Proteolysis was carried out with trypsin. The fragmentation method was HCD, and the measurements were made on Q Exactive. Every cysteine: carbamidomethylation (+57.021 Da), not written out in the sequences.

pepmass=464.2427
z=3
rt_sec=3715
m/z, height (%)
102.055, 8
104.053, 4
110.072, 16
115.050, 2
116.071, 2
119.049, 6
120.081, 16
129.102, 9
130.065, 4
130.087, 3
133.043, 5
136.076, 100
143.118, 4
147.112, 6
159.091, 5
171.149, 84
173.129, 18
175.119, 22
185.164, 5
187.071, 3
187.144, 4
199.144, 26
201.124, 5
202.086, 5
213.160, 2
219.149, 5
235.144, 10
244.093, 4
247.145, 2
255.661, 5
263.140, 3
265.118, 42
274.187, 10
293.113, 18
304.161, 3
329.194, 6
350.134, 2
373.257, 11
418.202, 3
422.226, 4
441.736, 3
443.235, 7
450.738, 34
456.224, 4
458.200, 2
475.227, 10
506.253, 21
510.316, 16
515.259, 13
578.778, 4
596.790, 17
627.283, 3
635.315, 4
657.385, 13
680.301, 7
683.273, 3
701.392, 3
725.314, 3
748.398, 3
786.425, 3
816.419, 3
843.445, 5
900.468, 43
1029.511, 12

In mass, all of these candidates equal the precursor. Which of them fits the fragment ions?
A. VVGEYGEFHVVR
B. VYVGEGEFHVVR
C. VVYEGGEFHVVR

Best fit: C
Per candidate, the matched b and y ions number 12 for A, 13 for B and 16 for C.

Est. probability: 99%
Peak assignments: y1 175.119 | y2 274.187 | y3 373.257 | y4 510.316 | y4^2 255.661 | y5 657.385 | y5^2 329.194 | y6 786.425 | y7 843.445 | y7^2 422.226 | y8 900.468 | y8^2 450.738 | y9 1029.511 | y9^2 515.259 | y10^2 596.790 | b2 199.144 | y4-NH3^2 247.145 | y8-H2O^2 441.736 | y9-H2O^2 506.253 | a2 171.149 | internal GG 115.050 | internal EG 187.071 | internal VY-CO 235.144 | internal EGG 244.093 | internal VY 263.140 | internal YE-CO 265.118 | internal YE 293.113 | internal YEG 350.134 | imm. E 102.055 | imm. H 110.072 | imm. F 120.081 | imm. Y 136.076